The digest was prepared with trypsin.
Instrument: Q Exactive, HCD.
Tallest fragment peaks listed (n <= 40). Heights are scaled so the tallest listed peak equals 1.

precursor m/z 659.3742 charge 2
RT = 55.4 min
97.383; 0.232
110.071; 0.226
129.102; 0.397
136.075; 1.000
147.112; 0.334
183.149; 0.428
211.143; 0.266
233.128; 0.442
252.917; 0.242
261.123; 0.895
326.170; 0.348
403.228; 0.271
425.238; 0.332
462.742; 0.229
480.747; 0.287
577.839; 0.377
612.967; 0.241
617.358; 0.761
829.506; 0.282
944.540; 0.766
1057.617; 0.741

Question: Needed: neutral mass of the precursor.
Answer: 1316.734 Da, calculated as (m/z − 1.00728) × 2.

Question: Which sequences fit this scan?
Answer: YPLDVITLQQK
Est. probability: 0.99

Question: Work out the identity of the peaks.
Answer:
136.08  imm. Y
261.12  b2
944.54  y8
617.36  y5
1057.62  y9
233.13  a2
183.15  PL-CO internal
129.10  y1-H2O
577.84  y10++
326.17  PLD internal
147.11  y1
425.24  PLDV internal
829.51  y7
403.23  y3
211.14  PL internal

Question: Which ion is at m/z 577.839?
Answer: Peak at m/z 577.839, assigned y10++: the last 10 residues (PLDVITLQQK), charge 2+.

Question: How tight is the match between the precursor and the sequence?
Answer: The calculated m/z comes out at 659.3743, for an error of -0.1 ppm.

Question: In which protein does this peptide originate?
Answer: Pre-mRNA-splicing factor RSE1 (RSE1, Q04693), residues 1166 to 1176.